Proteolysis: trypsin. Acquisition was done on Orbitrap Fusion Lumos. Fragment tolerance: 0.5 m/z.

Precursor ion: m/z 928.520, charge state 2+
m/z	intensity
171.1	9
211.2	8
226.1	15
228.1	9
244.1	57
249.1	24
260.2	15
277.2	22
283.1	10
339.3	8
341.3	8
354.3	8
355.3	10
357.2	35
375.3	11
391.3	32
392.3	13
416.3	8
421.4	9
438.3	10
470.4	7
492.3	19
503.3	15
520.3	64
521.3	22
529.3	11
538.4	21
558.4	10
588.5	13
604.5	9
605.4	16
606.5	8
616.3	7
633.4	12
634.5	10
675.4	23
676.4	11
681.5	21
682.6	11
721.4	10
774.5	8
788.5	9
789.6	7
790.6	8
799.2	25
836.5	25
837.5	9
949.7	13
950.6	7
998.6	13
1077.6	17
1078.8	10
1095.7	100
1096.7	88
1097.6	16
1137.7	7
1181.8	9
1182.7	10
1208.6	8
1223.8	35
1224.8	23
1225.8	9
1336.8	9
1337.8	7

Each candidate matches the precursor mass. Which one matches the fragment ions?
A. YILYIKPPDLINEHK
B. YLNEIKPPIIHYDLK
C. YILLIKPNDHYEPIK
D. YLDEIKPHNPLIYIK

Option B.

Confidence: secure
Assigned peaks:
  1095.7 y9
  1096.7 y9+i
  520.3 b4
  357.2 y3-H2O
  1223.8 y10
  391.3 b3
  249.1 a2
  1224.8 y10+i
  675.4 y5
  277.2 b2
  538.4 y4
  492.3 a4
  1077.6 y9-H2O
  605.4 a5
  260.2 y2
  503.3 b4-NH3
  998.6 y8
  633.4 b5
  676.4 y5+i
  375.3 y3
  1078.8 y9-H2O+i
  1336.8 y11
  788.5 y6
  1181.8 b10
  790.6 y13^2
  1337.8 y11+i
  616.3 b5-NH3